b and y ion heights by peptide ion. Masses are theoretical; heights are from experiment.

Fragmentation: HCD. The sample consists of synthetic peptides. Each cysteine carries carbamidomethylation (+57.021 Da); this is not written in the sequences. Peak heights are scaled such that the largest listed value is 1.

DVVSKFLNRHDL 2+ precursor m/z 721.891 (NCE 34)
<peaks>
132.10 (int. 0.095) (y1)
215.10 (int. 0.976) (b2)
314.17 (int. 0.286) (b3)
384.19 (int. 0.143) (y3)
401.20 (int. 0.095) (b4)
457.75 (int. 0.048) (y7(2+))
521.79 (int. 0.179) (y8(2+))
530.30 (int. 0.036) (b9(2+))
540.29 (int. 0.095) (y4)
565.31 (int. 0.393) (y9(2+))
598.83 (int. 0.131) (b10(2+))
614.84 (int. 0.322) (y10(2+))
654.33 (int. 0.345) (y5)
656.34 (int. 0.202) (b11(2+))
664.38 (int. 0.095) (y11(2+))
676.37 (int. 0.095) (b6)
767.42 (int. 0.452) (y6)
914.48 (int. 1.000) (y7)
1042.58 (int. 0.262) (y8)
1059.59 (int. 0.060) (b9)
1129.61 (int. 0.619) (y9)
1228.68 (int. 0.143) (y10)
</peaks>

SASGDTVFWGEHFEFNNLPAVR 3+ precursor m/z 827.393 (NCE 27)
<peaks>
159.08 (int. 0.442) (b2)
175.12 (int. 0.116) (y1)
246.11 (int. 0.095) (b3)
418.16 (int. 0.095) (b5)
442.28 (int. 0.463) (y4)
519.20 (int. 0.063) (b6)
555.36 (int. 0.063) (y5)
618.27 (int. 0.053) (b7)
669.40 (int. 0.063) (y6)
672.35 (int. 0.137) (y11(2+))
736.87 (int. 0.042) (y12(2+))
765.38 (int. 0.411) (y13(2+))
783.45 (int. 0.105) (y7)
858.42 (int. 0.411) (y14(2+))
930.52 (int. 0.126) (y8)
931.95 (int. 1.000) (y15(2+))
981.49 (int. 0.411) (y16(2+))
1032.01 (int. 0.305) (y17(2+))
1059.56 (int. 0.095) (y9)
1089.52 (int. 0.200) (y18(2+))
1118.03 (int. 0.316) (y19(2+))
1153.53 (int. 0.095) (b21(2+))
1161.55 (int. 0.600) (y20(2+))
1206.63 (int. 0.147) (y10)
1343.69 (int. 0.063) (y11)
1529.75 (int. 0.063) (y13)
</peaks>

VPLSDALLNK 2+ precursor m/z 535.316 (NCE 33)
<peaks>
147.11 (int. 0.180) (y1)
197.13 (int. 0.180) (b2)
261.16 (int. 0.220) (y2)
310.21 (int. 0.020) (b3)
374.24 (int. 0.140) (y3)
485.78 (int. 1.000) (y9(2+))
487.32 (int. 0.050) (y4)
558.36 (int. 0.130) (y5)
583.31 (int. 0.040) (b6)
673.39 (int. 0.110) (y6)
696.39 (int. 0.040) (b7)
760.42 (int. 0.850) (y7)
873.50 (int. 0.530) (y8)
970.56 (int. 0.220) (y9)
</peaks>